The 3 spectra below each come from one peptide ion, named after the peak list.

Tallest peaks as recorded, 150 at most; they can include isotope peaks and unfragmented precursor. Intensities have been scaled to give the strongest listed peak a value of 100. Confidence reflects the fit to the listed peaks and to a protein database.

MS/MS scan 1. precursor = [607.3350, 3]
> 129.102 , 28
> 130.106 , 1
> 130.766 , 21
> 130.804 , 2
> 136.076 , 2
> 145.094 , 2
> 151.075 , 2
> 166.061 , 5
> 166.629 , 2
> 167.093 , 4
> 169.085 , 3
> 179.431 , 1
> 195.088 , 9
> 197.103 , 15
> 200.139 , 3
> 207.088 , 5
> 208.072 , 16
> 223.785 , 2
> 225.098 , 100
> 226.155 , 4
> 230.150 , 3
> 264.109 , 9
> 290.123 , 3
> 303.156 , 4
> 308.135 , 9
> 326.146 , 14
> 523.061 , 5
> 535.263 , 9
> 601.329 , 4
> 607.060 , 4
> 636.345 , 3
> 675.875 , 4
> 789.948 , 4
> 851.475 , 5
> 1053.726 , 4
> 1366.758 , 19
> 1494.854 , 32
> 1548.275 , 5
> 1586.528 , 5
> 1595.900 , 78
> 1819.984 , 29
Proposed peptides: {"SHTKPYVRSKGRKFE": "90%"}
Modified residues: none; Formula: C81H130N26O22; Theoretical neutral mass: 1818.9853 Da; Matched intensity: 68%; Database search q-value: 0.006; Neutral mass: 1818.983 Da
Peak labels:
136.076  immonium Y
197.103  a2
207.088  b2-H2O
225.098  b2
226.155  internal-KP
230.150  internal-TK
308.135  b3-H2O
326.146  b3
601.329  prec-H2O+++
636.345  y5
789.948  y13-NH3++
851.475  y7
1366.758  y11
1494.854  y12
1595.900  y13
1819.984  prec

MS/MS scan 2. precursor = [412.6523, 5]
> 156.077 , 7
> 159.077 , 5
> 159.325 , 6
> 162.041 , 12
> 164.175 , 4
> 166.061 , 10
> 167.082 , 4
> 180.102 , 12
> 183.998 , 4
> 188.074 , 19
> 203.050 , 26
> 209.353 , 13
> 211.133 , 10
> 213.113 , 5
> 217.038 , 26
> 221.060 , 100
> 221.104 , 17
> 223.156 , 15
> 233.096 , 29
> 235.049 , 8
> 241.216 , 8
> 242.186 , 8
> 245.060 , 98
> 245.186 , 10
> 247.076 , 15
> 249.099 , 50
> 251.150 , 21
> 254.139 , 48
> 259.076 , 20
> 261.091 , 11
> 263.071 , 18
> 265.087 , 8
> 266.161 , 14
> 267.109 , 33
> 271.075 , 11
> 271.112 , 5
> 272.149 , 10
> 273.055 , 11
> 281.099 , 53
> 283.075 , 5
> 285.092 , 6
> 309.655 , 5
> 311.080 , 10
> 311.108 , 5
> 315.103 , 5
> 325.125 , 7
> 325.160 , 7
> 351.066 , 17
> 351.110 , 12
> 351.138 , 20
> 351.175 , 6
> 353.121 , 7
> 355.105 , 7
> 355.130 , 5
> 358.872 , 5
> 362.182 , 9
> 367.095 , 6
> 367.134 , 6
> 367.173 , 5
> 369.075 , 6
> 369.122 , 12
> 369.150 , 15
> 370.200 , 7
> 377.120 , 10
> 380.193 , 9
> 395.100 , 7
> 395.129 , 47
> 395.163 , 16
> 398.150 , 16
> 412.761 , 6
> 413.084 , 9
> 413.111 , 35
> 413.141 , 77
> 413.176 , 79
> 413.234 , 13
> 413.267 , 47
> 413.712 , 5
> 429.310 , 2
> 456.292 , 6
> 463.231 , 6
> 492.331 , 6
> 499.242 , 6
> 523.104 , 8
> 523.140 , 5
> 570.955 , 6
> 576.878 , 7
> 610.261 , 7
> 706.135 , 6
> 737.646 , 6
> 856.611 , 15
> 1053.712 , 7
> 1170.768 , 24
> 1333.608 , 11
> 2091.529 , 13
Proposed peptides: {"MEHIHKLKADKARKKLL": "90%"}
Modified residues: none; Formula: C92H163N29O22S; Theoretical neutral mass: 2058.2248 Da; Matched intensity: 7%; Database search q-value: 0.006; Neutral mass: 2058.225 Da
Peak labels:
233.096  a2
245.186  y2
261.091  b2
398.150  b3
576.878  y10-H2O++
856.611  y7
1170.768  y10

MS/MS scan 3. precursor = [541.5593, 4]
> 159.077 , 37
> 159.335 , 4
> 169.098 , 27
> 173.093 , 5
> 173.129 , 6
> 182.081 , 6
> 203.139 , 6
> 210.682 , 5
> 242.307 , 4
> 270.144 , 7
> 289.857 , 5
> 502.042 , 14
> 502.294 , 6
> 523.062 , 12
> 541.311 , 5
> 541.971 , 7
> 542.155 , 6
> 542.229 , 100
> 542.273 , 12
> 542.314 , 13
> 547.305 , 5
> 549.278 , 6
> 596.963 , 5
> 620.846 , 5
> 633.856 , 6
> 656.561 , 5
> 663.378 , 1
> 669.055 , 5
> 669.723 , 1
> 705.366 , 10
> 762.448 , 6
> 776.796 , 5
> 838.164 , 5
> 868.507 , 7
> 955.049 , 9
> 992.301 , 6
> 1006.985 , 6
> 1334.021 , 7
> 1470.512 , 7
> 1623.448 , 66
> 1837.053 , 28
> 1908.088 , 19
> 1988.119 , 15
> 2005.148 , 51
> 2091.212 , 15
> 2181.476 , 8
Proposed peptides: {"SAPATGGVKKPHRYRPGTVAL": "90%"}
Modified residues: none; Formula: C96H159N31O26; Theoretical neutral mass: 2162.2073 Da; Matched intensity: 34%; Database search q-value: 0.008; Neutral mass: 2162.208 Da
Peak labels:
159.077  b2
203.139  y2
270.144  internal-PAT
502.042  y19++++
502.294  y19++++ 13C
633.856  y11++
669.055  y19+++
868.507  y16++
1837.053  y17
1908.088  y18
1988.119  y19-NH3
2005.148  y19

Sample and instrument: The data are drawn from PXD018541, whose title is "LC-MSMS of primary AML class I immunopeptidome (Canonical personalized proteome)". The sample material stems from Homo sapiens. The study sought tumor-specific antigens for an anti-leukemia vaccine by deep profiling of MHC class I-presented peptides from primary acute myeloid leukemia samples of 19 patients. Immunopeptidomes were searched against personalized canonical proteomes derived from each patient's RNA sequencing. One patient sample was expanded as a xenograft tumor in immunodeficient mice. No enzymatic digestion preceded the measurement of these peptides. Acquisition instrument: Q Exactive HF.